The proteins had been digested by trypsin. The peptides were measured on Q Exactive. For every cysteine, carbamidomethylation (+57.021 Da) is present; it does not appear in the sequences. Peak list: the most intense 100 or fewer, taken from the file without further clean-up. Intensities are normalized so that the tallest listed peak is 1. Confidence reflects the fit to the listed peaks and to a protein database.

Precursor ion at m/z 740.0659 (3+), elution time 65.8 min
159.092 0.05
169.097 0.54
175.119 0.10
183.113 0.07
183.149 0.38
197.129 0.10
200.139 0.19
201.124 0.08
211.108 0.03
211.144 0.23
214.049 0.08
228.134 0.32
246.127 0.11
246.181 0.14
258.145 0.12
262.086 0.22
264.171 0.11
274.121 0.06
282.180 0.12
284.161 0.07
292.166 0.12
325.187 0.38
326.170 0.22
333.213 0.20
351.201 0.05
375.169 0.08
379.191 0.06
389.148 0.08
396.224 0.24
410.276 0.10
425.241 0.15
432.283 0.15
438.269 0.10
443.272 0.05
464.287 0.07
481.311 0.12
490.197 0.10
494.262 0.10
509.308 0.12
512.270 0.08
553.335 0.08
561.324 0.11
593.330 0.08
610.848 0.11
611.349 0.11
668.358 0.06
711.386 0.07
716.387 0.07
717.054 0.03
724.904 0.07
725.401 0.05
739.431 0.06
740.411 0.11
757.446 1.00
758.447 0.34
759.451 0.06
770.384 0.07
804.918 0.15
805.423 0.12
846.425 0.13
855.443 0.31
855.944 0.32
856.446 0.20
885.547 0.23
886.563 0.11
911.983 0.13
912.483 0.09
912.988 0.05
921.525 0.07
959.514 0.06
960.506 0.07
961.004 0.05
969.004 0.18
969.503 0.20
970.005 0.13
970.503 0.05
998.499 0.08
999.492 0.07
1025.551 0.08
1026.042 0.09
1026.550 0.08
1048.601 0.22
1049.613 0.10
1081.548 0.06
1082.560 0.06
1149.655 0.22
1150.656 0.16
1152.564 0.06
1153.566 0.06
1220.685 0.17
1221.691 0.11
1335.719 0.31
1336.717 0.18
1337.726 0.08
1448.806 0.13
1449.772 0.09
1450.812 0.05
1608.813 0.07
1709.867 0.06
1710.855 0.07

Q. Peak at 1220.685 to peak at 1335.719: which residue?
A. The gap amounts to 115.034; the matching residue is aspartate (D) at residue mass 115.027.

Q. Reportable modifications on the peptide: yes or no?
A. Nope.

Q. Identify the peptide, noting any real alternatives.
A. {"APLNITCIDATYKPVEVSVK": "high"}

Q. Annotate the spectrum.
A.
  246.181 y2
  333.213 y3
  432.283 y4
  561.324 y5
  757.446 y7
  885.547 y8
  443.272 y8²⁺
  1048.601 y9
  1149.655 y10
  1220.685 y11
  610.848 y11²⁺
  1335.719 y12
  668.358 y12²⁺
  1448.806 y13
  724.904 y13²⁺
  1608.813 y14
  804.918 y14²⁺
  1709.867 y15
  855.443 y15²⁺
  911.983 y16²⁺
  969.004 y17²⁺
  1025.551 y18²⁺
  169.097 b2
  282.180 b3
  396.224 b4
  509.308 b5
  770.384 b7
  998.499 b9
  716.387 y13-NH3²⁺
  846.425 y15-H2O²⁺
  960.506 y17-NH3²⁺
  264.171 b3-H2O
  379.191 b4-NH3
  593.330 b6-NH3
  1152.564 b11-H2O
  481.311 a5
  970.503 a9
  183.149 internal PL-CO
  197.129 internal PV
  200.139 internal LN-CO
  211.144 internal PL
  228.134 internal LN
  246.127 internal CI-CO
  262.086 internal TC
  274.121 internal CI
  292.166 internal YK
  325.187 internal PLN
  326.170 internal PVE
  375.169 internal ITC
  389.148 internal CID
  425.241 internal PVEV
  438.269 internal PLNI
  490.197 internal TCID
  512.270 internal PVEVS
  611.349 y11²⁺ iso1
  725.401 y13²⁺ iso1
  758.447 y7 iso1
  759.451 y7 iso2
  805.423 y14²⁺ iso1
  855.944 y15²⁺ iso1
  856.446 y15²⁺ iso2
  912.483 y16²⁺ iso1
  912.988 y16²⁺ iso2
  961.004 y17-NH3²⁺ iso1
  969.503 y17²⁺ iso1
  970.005 y17²⁺ iso2
  1049.613 y9 iso1
  1150.656 y10 iso1
  1153.566 b11-H2O iso1
  1221.691 y11 iso1
  1336.717 y12 iso1
  1337.726 y12 iso2

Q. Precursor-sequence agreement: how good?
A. Compared with the calculated m/z (740.0644), the error amounts to +2.0 ppm.

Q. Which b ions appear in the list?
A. b2, b3, b4, b5, b7 and b9.

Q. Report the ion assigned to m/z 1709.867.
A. Assignment for m/z 1709.867: y15, i.e. the last 15 residues (TCIDATYKPVEVSVK), charge 1+.